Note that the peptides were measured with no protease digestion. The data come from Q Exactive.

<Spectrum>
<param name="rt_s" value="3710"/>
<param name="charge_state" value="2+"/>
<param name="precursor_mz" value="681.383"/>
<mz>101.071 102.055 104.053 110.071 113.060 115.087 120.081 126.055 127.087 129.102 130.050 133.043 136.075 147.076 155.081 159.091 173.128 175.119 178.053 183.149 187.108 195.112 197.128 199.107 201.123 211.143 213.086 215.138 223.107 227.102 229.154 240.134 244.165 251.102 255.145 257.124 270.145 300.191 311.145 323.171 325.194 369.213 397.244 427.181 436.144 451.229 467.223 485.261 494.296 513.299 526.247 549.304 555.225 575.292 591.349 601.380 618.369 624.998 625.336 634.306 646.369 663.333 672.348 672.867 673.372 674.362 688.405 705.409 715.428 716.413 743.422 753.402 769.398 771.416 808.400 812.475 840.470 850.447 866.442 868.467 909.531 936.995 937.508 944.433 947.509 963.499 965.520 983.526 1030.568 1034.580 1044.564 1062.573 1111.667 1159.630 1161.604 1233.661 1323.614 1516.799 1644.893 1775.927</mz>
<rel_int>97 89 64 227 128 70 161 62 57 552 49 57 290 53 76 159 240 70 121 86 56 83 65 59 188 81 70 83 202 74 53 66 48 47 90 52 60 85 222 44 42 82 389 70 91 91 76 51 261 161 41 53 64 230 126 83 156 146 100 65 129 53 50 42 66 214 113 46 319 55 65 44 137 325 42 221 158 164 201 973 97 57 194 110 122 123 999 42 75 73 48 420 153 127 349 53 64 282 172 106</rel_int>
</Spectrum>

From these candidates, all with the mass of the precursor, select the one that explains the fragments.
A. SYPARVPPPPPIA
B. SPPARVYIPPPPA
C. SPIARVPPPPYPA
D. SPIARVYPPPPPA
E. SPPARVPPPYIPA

The answer is A, SYPARVPPPPPIA.

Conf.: very high
Identified fragments: 300.191 y(3), 397.244 y(4), 494.296 y(5), 591.349 y(6), 688.405 y(7), 1111.667 y(11), 251.102 b(2), 575.292 b(5), 674.362 b(6), 771.416 b(7), 868.467 b(8), 965.520 b(9), 1062.573 b(10), 1159.630 b(11), 753.402 b(7)-H2O, 850.447 b(8)-H2O, 947.509 b(9)-H2O, 1044.564 b(10)-H2O, 223.107 a(2), 646.369 a(6), 743.422 a(7), 840.470 a(8), 1034.580 a(10), 672.867 prec-NH3²⁺, 618.369 PARVPP internal, 136.075 imm Y, 673.372 prec-NH3²⁺ isotope